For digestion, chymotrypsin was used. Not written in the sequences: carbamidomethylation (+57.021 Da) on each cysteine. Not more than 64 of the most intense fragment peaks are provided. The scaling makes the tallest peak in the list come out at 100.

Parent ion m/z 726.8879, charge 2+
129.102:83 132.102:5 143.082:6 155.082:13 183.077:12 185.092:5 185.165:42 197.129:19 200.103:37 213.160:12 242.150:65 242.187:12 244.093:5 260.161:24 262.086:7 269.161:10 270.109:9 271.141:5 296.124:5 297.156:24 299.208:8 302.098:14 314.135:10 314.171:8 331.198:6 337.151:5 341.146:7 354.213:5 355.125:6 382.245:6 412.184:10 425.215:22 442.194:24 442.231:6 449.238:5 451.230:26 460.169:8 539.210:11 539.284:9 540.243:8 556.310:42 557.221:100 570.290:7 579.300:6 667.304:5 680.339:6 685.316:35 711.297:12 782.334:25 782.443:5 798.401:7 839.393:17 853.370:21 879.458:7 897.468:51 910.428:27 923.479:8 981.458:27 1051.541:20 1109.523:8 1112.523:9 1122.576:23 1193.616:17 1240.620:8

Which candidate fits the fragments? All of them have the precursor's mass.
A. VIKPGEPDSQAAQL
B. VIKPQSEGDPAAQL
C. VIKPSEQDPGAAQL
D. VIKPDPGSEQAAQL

Pick C, VIKPSEQDPGAAQL.

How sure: 99%
Ion assignments: {"PSEQD internal": 557.221, "y2-H2O": 242.150, "b8": 897.468, "a2": 185.165, "y6": 556.310, "GAA internal": 200.103, "y9-H2O": 910.428, "y2": 260.161, "PSEQ internal": 442.194, "PGAA internal": 297.156, "b11": 1122.576, "PGAAQ internal": 425.215, "b10": 1051.541, "b12": 1193.616, "b2": 213.160, "PSE internal": 314.135, "y6-NH3": 539.284, "y11": 1112.523, "DPG internal": 270.109, "y12": 1240.620, "y3-NH3": 314.171, "SEQD internal": 460.169, "QDP internal": 341.146, "b8-H2O": 879.458, "y5-NH3": 442.231, "y3": 331.198, "b7": 782.443, "y1": 132.102, "PSE-H2O internal": 296.124, "b8^2": 449.238, "AAQ internal": 271.141}